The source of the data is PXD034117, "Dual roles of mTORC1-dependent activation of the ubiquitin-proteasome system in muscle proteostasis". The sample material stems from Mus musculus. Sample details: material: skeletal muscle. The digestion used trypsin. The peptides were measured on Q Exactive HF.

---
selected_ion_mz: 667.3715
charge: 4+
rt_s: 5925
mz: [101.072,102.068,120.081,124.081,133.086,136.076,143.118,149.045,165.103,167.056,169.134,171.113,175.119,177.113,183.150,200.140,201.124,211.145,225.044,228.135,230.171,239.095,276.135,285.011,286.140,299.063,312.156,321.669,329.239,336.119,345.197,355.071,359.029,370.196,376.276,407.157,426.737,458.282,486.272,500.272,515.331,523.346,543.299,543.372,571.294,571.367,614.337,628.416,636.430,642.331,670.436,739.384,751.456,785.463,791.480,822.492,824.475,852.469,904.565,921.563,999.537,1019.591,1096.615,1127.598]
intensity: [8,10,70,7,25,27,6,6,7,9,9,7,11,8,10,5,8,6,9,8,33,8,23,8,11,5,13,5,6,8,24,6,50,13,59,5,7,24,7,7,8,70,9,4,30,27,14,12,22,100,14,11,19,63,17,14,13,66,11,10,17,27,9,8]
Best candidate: (+229.16)-DPEAPIFQVADYGIVADLFK(+229.16) (confidence 99%)
Elemental formula: C120[13C]8H194N24[15N]2O35; Explained intensity: 61%; Cleavages seen: 13 of 19; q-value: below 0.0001; Protein match: Electron transfer flavoprotein subunit alpha, mitochondrial (Etfa, Q99LC5); Location: 302-321; Observed mass: 2665.457 Da; Residues the ladder does not order: P2-E3, V9-I14
Assigned peaks: 376.276 (y1) | 523.346 (y2) | 636.430 (y3) | 751.456 (y4) | 822.492 (y5) | 921.563 (y6) | 345.197 (b1) | 571.294 (b3) | 642.331 (b4) | 739.384 (b5) | 852.469 (b6) | 999.537 (b7) | 1127.598 (b8) | 543.299 (a3) | 614.337 (a4) | 824.475 (a6) | 143.118 (int(VA-28)) | 171.113 (int(VA)) | 183.150 (int(PI-28)) | 200.140 (int(QV-28)) | 211.145 (int(PI)) | 228.135 (int(QV)) | 276.135 (int(FQ)) | 286.140 (int(VAD)) | 336.119 (int(DYG)) | 407.157 (int(ADYG)) | 486.272 (int(PIFQ)) | 101.072 (Q immonium) | 120.081 (F immonium) | 136.076 (Y immonium) | 230.171 (cleaved tag)
Looks chimeric with: (+229.16)-VEIVDPVDIYLNLLR (3+), giving 175.119 (y1) | 458.282 (b2) | 515.331 (y4) | 571.367 (b3) | 628.416 (y5) | 670.436 (b4) | 785.463 (b5) | 791.480 (y6) | 904.565 (y7) | 1019.591 (y8) | 1096.615 (b8)